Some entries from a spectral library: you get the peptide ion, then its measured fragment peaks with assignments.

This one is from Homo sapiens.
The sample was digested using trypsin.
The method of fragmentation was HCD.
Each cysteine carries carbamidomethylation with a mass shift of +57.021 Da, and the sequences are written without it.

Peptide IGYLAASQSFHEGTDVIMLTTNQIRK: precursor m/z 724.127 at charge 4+
#1 110.0711/0.051 Imm-H
#2 129.1022/0.056 y1-H2O
#3 136.0755/1.000 Imm-Y
#4 171.1126/0.135 b2
#5 185.1282/0.062 int(LA)
#6 193.0969/0.080 int(GY-CO)
#7 216.0977/0.044 int(SQ)
#8 217.1367/0.056
#9 221.0918/0.084 int(GY)
#10 249.1596/0.165 int(YL-CO)
#11 277.1544/0.071 int(YL)
#12 289.1543/0.053
#13 303.2135/0.045 y2
#14 334.1758/0.381 b3
#15 360.1917/0.025
#16 377.2174/0.025
#17 380.2268/0.031 y6²⁺
#18 405.2126/0.101 int(GYLA)
#19 416.2968/0.030 y3
#20 419.2647/0.060
#21 430.7505/0.074 y7²⁺
#22 476.2498/0.030
#23 487.2932/0.071 y8²⁺
#24 544.3557/0.031 y4
#25 552.8130/0.088 y9²⁺
#26 566.2378/0.067
#27 580.2519/0.027
#28 609.3544/0.038 y10²⁺
#29 615.7726/0.078
#30 622.7809/0.085
#31 658.3980/0.100 y5
#32 672.3145/0.068
#33 759.4454/0.234 y6
#34 769.0579/0.062 y20³⁺
#35 792.7358/0.110 y21³⁺
#36 816.4140/0.193 y22³⁺
#37 854.1112/0.060 y23³⁺
#38 860.4943/0.495 y7
#39 908.4653/0.053 y24³⁺
#40 928.4871/0.111 y16²⁺
#41 973.5779/0.318 y8
#42 989.3948/0.050
#43 1002.0219/0.044 y17²⁺
#44 1045.5366/0.085 y18²⁺
#45 1060.4313/0.063
#46 1088.4635/0.037
#47 1104.6184/0.352 y9
#48 1131.4691/0.097
#49 1153.0820/0.099 y20²⁺
#50 1188.6013/0.094 y21²⁺
#51 1217.7052/0.090 y10
#52 1224.1210/0.083 y22²⁺
#53 1230.5380/0.139
#54 1272.5820/0.047
#55 1316.7771/0.022 y11
#56 1343.6221/0.126
#57 1403.6276/0.019
#58 1456.7003/0.029
#59 1464.6406/0.022
#60 1474.6552/0.024
#61 1563.7103/0.024
#62 1587.7457/0.023
#63 1589.8722/0.035 y14
#64 1718.9062/0.018 y15
Estimated confidence: very strong, 99%

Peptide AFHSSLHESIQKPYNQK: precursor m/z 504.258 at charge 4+
#1 110.0712/0.602 Imm-H
#2 120.0807/0.442 Imm-F
#3 129.1021/1.000 y1-H2O
#4 147.1127/0.158 y1
#5 175.1187/0.290
#6 191.1177/0.264 a2
#7 201.1233/0.071 int(SL)
#8 221.1282/0.157
#9 232.1400/0.063
#10 240.1341/0.168
#11 258.1445/0.060 y2-NH3
#12 281.6399/0.077
#13 325.1686/0.132 y5²⁺
#14 346.1613/0.065
#15 356.1714/0.071 b3
#16 380.6724/0.072
#17 389.2144/0.066 y3
#18 389.6769/0.091
#19 449.7331/0.069 y15⁴⁺
#20 449.9827/0.065 y15⁴⁺ isotope
#21 455.2110/0.055 b8²⁺
#22 487.2533/0.069
#23 489.7256/0.093 b9-H2O²⁺
#24 498.7298/0.086 b9²⁺
#25 552.2774/0.083 y4
#26 599.3080/0.057 y15³⁺
#27 622.8024/0.052
#28 625.3099/0.037 b6-H2O
#29 631.8087/0.044
#30 632.3011/0.056 y5-NH3
#31 649.3300/0.403 y5
#32 705.3424/0.034
#33 709.3270/0.058
#34 747.3609/0.038
#35 771.4326/0.028
#36 777.4247/0.060 y6
#37 810.3824/0.075
#38 824.3552/0.152
#39 840.4318/0.021
#40 876.4276/0.033
#41 888.4619/0.022 y7-NH3
#42 891.4337/0.022
#43 905.4750/0.019 y7
#44 996.4589/0.020 b9
#45 1019.4993/0.013
#46 1105.5980/0.017 y9
#47 1109.5402/0.012 b10
#48 1234.6538/0.012
#49 1238.5894/0.011
Estimated confidence: very strong, 99%

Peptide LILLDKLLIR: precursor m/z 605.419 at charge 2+
#1 120.0807/0.520
#2 129.1022/0.483
#3 136.0757/0.177
#4 175.1188/0.220 y1
#5 177.1021/0.302
#6 199.1803/0.999 a2
#7 201.1234/0.087
#8 205.0969/0.080
#9 226.1183/0.063
#10 226.1552/0.064
#11 227.1752/0.801 b2
#12 233.1650/0.058
#13 310.1582/0.114
#14 340.2592/0.183 b3
#15 342.2025/0.071 int(LLD)
#16 379.2497/0.067 y6²⁺
#17 382.2207/0.041
#18 401.2873/0.097 y3
#19 409.2458/0.034
#20 435.7918/0.151 y7²⁺
#21 448.2430/0.080
#22 492.3343/0.574 y8²⁺
#23 514.3709/0.137 y4
#24 523.7718/0.046
#25 538.2871/0.026
#26 548.8759/0.172 y9²⁺
#27 556.8078/0.027
#28 583.3804/0.051
#29 617.3280/0.050
#30 642.4662/0.375 y5
#31 696.4644/0.062 b6
#32 757.4920/0.663 y6
#33 763.4360/0.090
#34 764.4383/0.121
#35 769.4106/0.033
#36 809.5475/0.047 b7
#37 821.4265/0.043
#38 853.5507/0.024 y7-NH3
#39 870.5770/0.690 y7
#40 895.4778/0.041
#41 922.6299/0.019 b8
#42 937.4871/0.033
#43 949.4848/0.040
#44 966.6351/0.029 y8-NH3
#45 983.6605/1.000 y8
#46 1015.5591/0.016
#47 1023.5881/0.014
#48 1024.5897/0.032
#49 1096.7388/0.071 y9
#50 1123.5917/0.014
#51 1138.6169/0.024
#52 1139.6143/0.051
#53 1223.6527/0.014
Estimated confidence: very strong, 99%